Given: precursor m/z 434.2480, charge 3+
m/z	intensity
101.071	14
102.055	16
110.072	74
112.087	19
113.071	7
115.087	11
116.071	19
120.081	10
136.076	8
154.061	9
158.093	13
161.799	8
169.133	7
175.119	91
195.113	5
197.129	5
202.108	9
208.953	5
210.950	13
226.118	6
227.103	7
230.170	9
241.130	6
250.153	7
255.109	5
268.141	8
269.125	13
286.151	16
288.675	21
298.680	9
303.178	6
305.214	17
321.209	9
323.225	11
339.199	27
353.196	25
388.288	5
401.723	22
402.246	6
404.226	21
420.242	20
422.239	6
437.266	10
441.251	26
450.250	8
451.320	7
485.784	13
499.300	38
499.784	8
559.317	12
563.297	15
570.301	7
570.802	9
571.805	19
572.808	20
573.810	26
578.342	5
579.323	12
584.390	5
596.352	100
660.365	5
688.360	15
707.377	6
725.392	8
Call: [TMTpro]-DREPPVQR
ID confidence: 0.99
Modified residues: a TMTpro tag on the N-terminus
Calculated monoisotopic mass: 1299.7220 Da
Precursor mass error: +0.1 ppm
Intensity explained: 56%
Backbone bonds with an ion: 7 of 7
Protein: HIRA-interacting protein 3 (HIRIP3, Q9BW71)
Position in protein: 308-315
Precursor neutral mass: 1299.722 Da
Peak identities: 101.071: Imm-Q | 102.055: Imm-E | 112.087: Imm-R-NH3 | 158.093: y(1)-NH3 | 169.133: int PV-CO | 175.119: y(1) | 195.113: int PP | 197.129: int PV | 227.103: int EP | 250.153: y(4)^2 | 286.151: y(2)-NH3 | 288.675: b(2)^2 | 298.680: y(5)^2 | 303.178: y(2) | 305.214: tag ion | 353.196: b(3)^2 | 401.723: b(4)^2 | 402.246: y(3) | 420.242: b(1) | 422.239: int PPVQ | 441.251: y(7)^2 | 450.250: b(5)^2 | 499.300: y(4) | 499.784: b(6)^2 | 559.317: b(2)-NH3 | 579.323: y(5)-NH3 | 596.352: y(5) | 688.360: b(3)-NH3 | 725.392: y(6)

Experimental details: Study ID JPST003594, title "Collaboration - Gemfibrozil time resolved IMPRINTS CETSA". The sample under study is from Homo sapiens. The sample: strain: PC3; fraction: 18. Digest: trypsin. MS instrument: Q Exactive | fragmentation: HCD.